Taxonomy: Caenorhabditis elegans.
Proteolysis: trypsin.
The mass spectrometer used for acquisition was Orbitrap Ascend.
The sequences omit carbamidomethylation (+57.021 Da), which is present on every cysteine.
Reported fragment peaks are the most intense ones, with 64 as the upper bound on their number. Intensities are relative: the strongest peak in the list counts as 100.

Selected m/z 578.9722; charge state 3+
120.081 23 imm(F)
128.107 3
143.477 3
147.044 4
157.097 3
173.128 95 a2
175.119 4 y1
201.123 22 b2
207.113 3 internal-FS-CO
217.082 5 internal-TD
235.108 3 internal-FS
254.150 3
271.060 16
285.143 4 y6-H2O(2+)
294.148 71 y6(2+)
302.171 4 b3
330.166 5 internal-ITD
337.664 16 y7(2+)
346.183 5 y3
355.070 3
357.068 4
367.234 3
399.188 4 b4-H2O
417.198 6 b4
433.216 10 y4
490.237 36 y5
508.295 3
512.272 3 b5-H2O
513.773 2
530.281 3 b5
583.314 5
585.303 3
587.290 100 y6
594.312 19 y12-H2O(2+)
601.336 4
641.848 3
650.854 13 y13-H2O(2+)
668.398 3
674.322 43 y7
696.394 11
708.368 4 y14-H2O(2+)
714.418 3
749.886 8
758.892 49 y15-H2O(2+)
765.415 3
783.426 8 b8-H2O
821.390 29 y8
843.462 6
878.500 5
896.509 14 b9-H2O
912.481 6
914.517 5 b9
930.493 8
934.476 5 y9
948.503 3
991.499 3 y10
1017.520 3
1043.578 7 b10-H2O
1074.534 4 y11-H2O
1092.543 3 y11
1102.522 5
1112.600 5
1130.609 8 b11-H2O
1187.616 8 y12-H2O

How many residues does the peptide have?
Residues: 17.

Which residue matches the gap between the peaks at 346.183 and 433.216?
The gap is 87.033, which matches serine (S), residue mass 87.032.

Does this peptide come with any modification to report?
No, none.

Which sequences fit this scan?
SITDILTGLFSPGSGNR (prob. 0.99)

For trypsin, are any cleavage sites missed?
No missed sites.